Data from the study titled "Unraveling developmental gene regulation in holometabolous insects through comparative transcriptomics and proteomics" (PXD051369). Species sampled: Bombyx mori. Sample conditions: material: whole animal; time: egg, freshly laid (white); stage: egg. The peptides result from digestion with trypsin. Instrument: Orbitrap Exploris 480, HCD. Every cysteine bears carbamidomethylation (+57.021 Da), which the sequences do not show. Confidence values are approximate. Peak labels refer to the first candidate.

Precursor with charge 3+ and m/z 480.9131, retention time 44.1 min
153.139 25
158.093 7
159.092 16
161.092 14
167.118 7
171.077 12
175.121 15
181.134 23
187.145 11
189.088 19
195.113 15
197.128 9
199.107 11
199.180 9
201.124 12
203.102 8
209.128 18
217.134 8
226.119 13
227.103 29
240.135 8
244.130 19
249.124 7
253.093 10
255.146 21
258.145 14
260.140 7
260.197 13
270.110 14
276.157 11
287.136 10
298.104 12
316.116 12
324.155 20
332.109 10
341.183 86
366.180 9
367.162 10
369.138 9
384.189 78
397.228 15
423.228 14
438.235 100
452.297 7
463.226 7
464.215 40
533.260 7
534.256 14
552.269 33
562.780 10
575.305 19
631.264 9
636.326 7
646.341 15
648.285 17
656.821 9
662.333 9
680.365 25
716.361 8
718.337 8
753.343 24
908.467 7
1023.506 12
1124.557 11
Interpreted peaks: y4 at 552.269, y5 at 680.365, b6 at 648.285, y6²⁺ at 397.228, y4-H2O at 534.256, y2-H2O at 258.145, y3 at 423.228, y8 at 1023.506, y2 at 276.157, y9 at 1124.557, b2-NH3 at 199.107, int(TDD) at 332.109, y9²⁺ at 562.780, y11²⁺ at 656.821, b6-NH3 at 631.264, b5 at 533.260
Peptide: KSTTDDLKEFEK (99%)
Modifications: none | Bonds covered: 9 of 11 | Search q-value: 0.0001 | Protein match: LRP16 protein (732954, Q1HPZ5) | Residues: 85-96 | Measured neutral mass: 1439.717 Da | Residues the ladder does not order: S2-T3, E11-K12